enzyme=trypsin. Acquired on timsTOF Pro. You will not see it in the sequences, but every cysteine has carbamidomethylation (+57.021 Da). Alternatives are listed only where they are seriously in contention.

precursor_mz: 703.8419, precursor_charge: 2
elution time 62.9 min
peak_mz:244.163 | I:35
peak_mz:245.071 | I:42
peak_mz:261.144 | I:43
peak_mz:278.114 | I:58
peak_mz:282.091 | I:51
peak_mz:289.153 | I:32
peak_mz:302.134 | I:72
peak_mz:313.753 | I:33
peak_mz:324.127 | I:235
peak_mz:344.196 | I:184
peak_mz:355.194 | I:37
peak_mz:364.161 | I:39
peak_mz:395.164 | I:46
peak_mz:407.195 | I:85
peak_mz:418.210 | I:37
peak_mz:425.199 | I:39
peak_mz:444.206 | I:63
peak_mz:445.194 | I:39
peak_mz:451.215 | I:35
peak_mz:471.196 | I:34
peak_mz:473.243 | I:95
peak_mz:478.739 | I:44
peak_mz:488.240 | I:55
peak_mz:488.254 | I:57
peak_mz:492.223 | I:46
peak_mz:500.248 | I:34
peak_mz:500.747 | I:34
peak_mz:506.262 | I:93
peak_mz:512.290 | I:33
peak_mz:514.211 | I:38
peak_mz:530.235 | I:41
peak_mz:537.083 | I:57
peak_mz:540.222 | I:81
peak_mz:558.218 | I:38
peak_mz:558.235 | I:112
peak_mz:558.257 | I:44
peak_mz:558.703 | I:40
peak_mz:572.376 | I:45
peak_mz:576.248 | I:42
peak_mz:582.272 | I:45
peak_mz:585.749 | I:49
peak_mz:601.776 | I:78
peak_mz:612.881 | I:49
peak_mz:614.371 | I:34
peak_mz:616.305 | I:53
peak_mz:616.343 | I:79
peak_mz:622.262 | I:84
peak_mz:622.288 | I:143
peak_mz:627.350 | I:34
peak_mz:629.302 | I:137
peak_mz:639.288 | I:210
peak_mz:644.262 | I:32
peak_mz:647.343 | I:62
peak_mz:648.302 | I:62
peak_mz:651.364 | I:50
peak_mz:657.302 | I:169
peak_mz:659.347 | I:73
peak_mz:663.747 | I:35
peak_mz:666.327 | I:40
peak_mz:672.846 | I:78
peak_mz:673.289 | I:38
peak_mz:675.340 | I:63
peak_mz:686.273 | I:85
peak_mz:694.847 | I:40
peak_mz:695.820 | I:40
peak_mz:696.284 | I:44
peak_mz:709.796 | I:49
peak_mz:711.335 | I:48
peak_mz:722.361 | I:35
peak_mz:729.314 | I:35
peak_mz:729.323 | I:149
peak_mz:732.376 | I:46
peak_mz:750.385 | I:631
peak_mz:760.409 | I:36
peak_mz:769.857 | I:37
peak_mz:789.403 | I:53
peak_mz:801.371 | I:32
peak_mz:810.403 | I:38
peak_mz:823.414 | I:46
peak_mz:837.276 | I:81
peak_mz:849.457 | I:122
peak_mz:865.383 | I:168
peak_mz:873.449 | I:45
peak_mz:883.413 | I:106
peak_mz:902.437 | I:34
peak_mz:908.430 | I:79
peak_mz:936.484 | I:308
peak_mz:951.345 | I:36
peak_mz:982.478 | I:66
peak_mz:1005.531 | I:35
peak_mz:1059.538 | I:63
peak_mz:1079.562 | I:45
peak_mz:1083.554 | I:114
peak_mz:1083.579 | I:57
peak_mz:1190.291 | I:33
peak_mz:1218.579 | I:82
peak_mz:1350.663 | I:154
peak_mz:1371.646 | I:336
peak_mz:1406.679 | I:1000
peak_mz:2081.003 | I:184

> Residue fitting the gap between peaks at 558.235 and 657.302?
A gap of 99.067 fits valine (V), residue mass 99.068.

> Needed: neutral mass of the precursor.
The value is 1405.669 Da, the product of (m/z − 1.00728) and 2.

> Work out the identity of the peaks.
y3 at 407.195 | y4 at 506.262 | y6 at 750.385 | y7 at 849.457 | y8 at 936.484 | y9 at 1083.554 | y11^2 at 675.340 | b3 at 324.127 | b4 at 471.196 | b5 at 558.235 | b6 at 657.302 | b8^2 at 451.215 | b9^2 at 500.747 | y4-H2O at 488.254 | y6-H2O at 732.376 | y11-H2O^2 at 666.327 | b5-H2O at 540.222 | b6-H2O at 639.288 | b8-H2O at 883.413 | b9-H2O at 982.478 | a5 at 530.235 | a6 at 629.302 | precursor-H2O^2 at 694.847 | precursor at 1406.679 | int VPF at 344.196 | int PFVE at 473.243

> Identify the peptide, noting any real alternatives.
GHEFSVPFVEMK
Estimated confidence: 0.99

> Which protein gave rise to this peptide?
Tenascin R (restrictin, janusin) (tnr, A0A8C7UZN2, Oncorhynchus mykiss), residues 1338 to 1349; number of other genes with the same peptide: 3.

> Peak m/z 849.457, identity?
m/z 849.457 is identified as y7, representing the last 7 residues (VPFVEMK), charge 1+.